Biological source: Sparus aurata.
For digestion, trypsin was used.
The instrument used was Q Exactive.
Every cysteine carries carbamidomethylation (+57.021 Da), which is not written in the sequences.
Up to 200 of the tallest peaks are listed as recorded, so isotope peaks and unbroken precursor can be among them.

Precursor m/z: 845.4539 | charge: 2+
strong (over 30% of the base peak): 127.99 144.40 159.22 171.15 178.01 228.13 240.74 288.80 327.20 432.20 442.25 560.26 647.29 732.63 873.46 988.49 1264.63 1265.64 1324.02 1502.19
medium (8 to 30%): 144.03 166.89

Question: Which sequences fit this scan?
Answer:
1. VVQVYLDLLSQPCR - confident, 98%

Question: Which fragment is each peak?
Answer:
171.15 a2
228.13 int. VQ
327.20 b3
432.20 y3
560.26 y4
647.29 y5
873.46 y7
988.49 y8
1264.63 y10
1265.64 y10 13C

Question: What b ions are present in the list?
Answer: b3.

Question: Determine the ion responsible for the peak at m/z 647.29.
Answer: That peak, m/z 647.29, is y5: the last 5 residues (SQPCR), charge 1+.

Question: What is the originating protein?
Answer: glutathione transferase (gstt2, A0A671U3S8), residues 49 to 62.